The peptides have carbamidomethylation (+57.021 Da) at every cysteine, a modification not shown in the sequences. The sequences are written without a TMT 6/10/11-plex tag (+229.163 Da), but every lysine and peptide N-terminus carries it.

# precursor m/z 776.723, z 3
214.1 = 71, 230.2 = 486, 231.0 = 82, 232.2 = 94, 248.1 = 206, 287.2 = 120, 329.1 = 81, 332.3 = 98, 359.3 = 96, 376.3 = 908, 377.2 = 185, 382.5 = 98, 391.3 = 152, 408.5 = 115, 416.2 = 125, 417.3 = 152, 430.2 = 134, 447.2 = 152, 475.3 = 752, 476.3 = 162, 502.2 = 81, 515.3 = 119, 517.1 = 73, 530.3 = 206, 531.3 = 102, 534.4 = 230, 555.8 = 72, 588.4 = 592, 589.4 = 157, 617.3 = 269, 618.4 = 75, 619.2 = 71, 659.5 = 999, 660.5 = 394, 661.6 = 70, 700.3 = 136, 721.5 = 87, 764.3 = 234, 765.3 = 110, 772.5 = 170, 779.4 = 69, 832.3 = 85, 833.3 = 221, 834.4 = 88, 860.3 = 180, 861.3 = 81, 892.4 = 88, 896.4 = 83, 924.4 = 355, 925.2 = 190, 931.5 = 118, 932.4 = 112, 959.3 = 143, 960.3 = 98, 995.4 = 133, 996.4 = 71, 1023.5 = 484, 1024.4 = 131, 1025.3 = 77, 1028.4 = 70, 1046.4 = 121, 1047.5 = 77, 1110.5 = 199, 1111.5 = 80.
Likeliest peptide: WNSM(ox)CVSCGNDIALVK [99%]
Mods: oxidation on M4; Molecular formula: C93[13C]8H164N24[15N]2O30S3; Intensity explained: 61%; Bonds covered: 13 of 15; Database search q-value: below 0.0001; Species: Mus musculus; Neutral mass: 2327.147 Da
Peaks accounted for:
376.3 → y1+
475.3 → y2+
588.4 → y3+
659.5 → y4+
772.5 → y5+
416.2 → b1+
530.3 → b2+
617.3 → b3+
764.3 → b4+
924.4 → b5+
1023.5 → b6+
1110.5 → b7+
555.8 → b7++
721.5 → b10++
502.2 → a2+
896.4 → a5+
995.4 → a6+
377.2 → y1+ isotope
476.3 → y2+ isotope
589.4 → y3+ isotope
618.4 → b3+ isotope
660.5 → y4+ isotope
765.3 → b4+ isotope
925.2 → b5+ isotope
1024.4 → b6+ isotope
1111.5 → b7+ isotope

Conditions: Sample source (organism): Mus musculus. The protein sample was treated with trypsin for digestion. Acquired on Orbitrap Eclipse. Fragment masses are of low resolution, good to about 0.5 m/z.